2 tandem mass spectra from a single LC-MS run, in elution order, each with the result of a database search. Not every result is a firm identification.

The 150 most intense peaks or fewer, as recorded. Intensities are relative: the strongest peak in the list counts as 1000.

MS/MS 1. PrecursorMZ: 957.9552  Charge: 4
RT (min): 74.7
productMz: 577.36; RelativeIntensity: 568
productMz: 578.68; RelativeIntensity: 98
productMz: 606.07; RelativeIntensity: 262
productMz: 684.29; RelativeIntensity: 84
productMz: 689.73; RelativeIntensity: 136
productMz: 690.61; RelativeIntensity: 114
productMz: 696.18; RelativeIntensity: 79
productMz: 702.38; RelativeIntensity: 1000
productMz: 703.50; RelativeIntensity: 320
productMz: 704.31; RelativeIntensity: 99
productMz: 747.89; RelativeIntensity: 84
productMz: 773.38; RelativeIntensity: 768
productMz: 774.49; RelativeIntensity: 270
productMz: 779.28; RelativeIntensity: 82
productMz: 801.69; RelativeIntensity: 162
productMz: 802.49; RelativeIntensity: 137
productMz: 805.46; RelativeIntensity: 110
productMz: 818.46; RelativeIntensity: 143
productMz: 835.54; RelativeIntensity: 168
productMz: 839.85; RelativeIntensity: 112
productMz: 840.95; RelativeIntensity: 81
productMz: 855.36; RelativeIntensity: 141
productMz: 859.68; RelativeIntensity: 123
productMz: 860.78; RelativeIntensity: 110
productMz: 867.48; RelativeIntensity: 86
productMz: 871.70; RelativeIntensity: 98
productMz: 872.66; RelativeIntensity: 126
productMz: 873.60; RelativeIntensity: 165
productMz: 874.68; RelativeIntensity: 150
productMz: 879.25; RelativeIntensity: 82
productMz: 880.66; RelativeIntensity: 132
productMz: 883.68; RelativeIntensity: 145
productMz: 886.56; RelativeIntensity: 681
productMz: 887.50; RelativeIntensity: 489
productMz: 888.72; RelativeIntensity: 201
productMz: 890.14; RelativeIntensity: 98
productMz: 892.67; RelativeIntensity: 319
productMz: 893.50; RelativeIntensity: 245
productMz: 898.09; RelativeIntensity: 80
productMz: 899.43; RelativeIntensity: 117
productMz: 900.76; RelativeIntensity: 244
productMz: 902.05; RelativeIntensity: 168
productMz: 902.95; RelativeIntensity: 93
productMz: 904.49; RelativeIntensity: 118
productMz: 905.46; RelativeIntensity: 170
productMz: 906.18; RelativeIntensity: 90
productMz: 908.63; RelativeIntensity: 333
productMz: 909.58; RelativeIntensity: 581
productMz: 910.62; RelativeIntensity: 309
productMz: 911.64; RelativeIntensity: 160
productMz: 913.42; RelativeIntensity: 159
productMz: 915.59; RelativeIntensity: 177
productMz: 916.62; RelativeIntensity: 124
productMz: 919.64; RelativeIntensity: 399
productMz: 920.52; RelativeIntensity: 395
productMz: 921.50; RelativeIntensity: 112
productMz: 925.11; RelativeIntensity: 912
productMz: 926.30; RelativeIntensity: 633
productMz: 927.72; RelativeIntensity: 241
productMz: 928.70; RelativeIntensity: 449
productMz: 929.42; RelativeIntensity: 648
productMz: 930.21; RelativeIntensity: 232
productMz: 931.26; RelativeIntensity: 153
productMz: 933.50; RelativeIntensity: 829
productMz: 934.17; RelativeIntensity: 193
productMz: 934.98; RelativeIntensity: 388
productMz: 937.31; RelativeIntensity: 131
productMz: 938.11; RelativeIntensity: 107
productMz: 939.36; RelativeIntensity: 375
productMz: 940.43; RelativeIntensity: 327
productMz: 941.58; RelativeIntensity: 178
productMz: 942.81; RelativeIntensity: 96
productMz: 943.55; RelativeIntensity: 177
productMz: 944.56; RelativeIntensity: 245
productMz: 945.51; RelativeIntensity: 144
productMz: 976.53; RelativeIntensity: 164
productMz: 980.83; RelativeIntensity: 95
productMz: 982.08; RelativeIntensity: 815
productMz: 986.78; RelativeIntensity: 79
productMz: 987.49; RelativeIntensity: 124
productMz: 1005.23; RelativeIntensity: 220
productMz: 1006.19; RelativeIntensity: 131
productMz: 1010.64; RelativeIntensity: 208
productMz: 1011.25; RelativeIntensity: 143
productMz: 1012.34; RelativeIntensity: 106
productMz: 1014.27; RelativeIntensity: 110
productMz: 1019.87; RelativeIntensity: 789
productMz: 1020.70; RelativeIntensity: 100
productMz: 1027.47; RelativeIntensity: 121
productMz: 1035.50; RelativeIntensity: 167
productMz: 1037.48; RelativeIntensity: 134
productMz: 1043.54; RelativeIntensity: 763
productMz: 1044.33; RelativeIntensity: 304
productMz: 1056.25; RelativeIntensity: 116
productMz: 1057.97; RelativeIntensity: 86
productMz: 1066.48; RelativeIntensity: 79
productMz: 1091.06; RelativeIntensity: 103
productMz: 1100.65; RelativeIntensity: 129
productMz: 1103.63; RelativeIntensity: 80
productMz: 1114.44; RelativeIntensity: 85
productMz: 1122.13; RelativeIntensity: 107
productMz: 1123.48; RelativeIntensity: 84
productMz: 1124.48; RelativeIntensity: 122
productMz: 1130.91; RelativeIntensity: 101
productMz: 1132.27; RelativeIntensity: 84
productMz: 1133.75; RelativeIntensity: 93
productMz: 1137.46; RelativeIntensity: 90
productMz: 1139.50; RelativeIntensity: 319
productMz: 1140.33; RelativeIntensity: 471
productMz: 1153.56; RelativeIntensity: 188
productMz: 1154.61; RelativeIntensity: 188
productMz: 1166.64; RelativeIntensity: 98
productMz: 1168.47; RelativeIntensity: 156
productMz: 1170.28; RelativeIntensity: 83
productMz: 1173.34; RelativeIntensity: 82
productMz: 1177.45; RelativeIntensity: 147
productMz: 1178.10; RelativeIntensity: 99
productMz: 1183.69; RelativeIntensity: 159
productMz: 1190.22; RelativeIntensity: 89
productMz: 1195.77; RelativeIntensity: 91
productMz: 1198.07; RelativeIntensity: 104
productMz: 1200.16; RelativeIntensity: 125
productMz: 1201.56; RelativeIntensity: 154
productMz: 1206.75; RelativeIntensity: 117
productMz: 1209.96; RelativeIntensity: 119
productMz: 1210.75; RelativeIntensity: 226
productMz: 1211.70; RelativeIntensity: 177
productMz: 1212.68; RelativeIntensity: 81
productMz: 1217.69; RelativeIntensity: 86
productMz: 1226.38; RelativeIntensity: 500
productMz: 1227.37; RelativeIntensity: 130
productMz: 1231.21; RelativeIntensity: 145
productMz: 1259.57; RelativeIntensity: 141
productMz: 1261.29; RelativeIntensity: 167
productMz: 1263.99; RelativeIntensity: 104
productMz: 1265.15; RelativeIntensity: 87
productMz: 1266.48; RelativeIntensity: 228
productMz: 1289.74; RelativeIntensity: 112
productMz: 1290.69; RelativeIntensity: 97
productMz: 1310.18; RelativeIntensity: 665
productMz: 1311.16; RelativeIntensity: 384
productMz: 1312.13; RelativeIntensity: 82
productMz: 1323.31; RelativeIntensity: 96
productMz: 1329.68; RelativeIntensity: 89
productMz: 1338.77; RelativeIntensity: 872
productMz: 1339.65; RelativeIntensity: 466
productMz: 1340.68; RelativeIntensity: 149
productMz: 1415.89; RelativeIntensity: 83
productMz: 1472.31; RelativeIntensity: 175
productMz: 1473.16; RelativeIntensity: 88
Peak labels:
y6: 702.38
y7 +A: 773.38
y8 +I: 886.56
y11 +PVA: 1153.56
y12 +G: 1210.75
b8: 919.64
b21^2: 1226.38
b23^2 +PA: 1310.18
b24^2 +G: 1338.77
b27^2 +PVA: 1472.31
b27^3: 982.08
b28^3 +I: 1019.87
b28-H3PO4^3: 986.78
precursor-H3PO4^4: 933.50
y6 iso1: 703.50
y7 iso1: 774.49
y8 iso1: 887.50
y12 iso1: 1211.70
Peptide: VEAIPNS(ph)KSEEETS(ph)PLVTHQNPAGPVAIAPELESK
Confidence: very weak, 30%
Next best: VEAIPNSKS(ph)EEETS(ph)PLVTHQNPAGPVAIAPELESK (very weak, 20%); VEAIPNS(ph)KSEEETSPLVT(ph)HQNPAGPVAIAPELESK (very weak, 15%); VEAIPNSKSEEETS(ph)PLVT(ph)HQNPAGPVAIAPELESK (very weak, 10%)

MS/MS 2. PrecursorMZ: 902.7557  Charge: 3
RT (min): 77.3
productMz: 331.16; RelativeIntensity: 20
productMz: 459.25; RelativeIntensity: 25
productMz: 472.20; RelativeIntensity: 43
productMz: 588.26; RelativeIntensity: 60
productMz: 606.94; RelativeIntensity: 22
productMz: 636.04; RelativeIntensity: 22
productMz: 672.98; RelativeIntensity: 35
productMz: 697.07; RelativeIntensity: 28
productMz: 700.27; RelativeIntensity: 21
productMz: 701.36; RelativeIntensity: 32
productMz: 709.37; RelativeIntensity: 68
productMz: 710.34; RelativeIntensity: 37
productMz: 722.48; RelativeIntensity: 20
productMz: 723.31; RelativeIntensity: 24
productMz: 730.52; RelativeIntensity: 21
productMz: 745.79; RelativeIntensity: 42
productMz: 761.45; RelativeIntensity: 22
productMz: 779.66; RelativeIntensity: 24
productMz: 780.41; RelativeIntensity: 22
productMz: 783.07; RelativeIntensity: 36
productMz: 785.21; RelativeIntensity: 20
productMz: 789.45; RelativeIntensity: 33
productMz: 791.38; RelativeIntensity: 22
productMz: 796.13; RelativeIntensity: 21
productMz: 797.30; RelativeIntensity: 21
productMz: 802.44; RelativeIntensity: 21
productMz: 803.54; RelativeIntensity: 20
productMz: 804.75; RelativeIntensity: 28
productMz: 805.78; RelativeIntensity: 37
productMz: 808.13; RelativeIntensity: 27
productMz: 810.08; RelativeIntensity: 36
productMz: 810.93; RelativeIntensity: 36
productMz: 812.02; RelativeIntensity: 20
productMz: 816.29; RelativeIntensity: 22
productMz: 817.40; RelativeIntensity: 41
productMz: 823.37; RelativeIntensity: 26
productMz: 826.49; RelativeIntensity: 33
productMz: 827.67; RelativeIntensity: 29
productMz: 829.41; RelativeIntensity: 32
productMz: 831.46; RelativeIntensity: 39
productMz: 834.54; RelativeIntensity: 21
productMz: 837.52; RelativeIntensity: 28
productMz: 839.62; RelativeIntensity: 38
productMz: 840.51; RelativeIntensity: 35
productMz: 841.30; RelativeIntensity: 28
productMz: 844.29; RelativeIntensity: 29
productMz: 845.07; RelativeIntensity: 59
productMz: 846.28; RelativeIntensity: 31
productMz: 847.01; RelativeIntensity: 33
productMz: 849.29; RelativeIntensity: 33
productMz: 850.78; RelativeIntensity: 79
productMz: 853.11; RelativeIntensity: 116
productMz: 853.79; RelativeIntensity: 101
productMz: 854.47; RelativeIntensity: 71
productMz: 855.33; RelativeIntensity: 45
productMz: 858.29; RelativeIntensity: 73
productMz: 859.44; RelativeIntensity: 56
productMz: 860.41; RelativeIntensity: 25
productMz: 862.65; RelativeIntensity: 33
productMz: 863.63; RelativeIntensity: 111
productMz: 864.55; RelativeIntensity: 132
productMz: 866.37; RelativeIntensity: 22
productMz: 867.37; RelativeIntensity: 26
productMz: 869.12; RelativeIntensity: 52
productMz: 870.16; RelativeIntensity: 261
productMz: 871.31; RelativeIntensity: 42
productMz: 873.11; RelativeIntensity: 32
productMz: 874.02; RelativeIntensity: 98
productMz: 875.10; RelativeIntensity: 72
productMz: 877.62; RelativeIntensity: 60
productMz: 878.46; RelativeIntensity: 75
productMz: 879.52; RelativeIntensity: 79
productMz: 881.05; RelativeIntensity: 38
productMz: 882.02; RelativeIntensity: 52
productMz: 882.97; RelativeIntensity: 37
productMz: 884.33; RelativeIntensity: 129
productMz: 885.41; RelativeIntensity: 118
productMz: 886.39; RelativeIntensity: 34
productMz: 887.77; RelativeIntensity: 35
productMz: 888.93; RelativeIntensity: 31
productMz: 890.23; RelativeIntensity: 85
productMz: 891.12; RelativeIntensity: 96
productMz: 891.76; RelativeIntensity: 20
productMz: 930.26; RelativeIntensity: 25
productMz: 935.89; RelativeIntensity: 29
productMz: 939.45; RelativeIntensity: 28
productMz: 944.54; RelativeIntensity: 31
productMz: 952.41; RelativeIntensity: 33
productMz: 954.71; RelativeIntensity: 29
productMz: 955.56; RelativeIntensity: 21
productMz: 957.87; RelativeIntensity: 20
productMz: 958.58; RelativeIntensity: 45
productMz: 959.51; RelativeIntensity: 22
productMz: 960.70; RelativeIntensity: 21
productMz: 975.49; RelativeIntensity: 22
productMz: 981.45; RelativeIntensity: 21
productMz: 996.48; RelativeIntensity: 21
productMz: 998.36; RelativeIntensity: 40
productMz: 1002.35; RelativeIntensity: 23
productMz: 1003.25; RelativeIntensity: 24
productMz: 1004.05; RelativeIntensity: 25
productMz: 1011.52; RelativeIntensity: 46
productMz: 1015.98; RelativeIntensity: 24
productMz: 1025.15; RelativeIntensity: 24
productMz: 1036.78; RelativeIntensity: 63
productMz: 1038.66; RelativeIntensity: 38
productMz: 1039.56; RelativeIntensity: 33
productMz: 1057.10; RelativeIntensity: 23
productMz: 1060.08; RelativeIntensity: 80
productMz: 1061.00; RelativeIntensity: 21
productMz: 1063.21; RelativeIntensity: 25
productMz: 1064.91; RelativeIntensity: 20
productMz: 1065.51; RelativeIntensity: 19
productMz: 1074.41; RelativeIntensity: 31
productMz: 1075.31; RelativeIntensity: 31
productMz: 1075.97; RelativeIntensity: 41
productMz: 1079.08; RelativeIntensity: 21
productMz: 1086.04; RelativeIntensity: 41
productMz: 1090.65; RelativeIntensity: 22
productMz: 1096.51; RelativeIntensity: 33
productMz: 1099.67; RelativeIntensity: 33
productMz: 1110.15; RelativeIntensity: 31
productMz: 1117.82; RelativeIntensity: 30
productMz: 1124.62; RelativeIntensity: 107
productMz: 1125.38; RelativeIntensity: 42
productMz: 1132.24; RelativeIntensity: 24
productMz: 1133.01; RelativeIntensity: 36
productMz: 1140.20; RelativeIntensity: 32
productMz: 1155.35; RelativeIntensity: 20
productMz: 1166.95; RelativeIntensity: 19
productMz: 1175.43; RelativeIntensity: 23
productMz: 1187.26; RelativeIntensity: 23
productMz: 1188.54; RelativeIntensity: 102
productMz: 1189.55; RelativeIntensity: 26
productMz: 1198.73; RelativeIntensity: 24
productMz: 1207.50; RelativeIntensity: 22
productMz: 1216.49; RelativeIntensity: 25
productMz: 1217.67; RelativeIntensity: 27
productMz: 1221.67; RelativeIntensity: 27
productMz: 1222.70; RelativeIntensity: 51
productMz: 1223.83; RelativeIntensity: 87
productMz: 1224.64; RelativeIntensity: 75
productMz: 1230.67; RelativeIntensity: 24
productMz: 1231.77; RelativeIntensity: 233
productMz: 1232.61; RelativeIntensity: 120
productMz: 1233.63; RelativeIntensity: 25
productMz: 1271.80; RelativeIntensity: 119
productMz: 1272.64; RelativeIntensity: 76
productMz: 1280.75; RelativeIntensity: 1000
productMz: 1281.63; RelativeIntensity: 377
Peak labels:
y3 +AIK: 331.16
y4 +Q: 459.25
y5 +E: 588.26
y6 +L: 701.36
y7 +Q: 829.41
y8 +E: 958.58
b19^2: 1124.62
b20^2 +Q: 1188.54
b21^2 +A: 1223.83
b22^2 +I: 1280.75
b22-H3PO4^2: 1231.77
b22-H2O^2: 1271.80
b8 or b16-H3PO4^2: 890.23
precursor-H3PO4^3: 870.16
y8 iso1: 959.51
Peptide: RVPS(ph)PVSSEDDLQEEEQLEQAIK
Confidence: moderate, 75%
Next best: RVPSPVS(ph)SEDDLQEEEQLEQAIK (very weak, 15%); RVPSPVSS(ph)EDDLQEEEQLEQAIK (very weak, 5%)

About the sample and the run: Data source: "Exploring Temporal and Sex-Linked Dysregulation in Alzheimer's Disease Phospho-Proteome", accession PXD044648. The sample is from Mus musculus. Hippocampus lysed in 2% SDS with protease/phosphatase inhibitors, FASP digestion with LysC/trypsin, C18 desalting, TiO2 phosphopeptide enrichment; 300 ng injected, randomized; NanoAcquity UPLC with Orbitrap Elite LC-MS/MS. Sample conditions: material: hippocampus; time: 9 months of age; extract: TiO2-enriched phosphopeptides. Protein cleavage by trypsin. Instrument: LTQ Orbitrap Elite; fragmentation: CID. Fragment masses are of low resolution, good to about 0.5 m/z.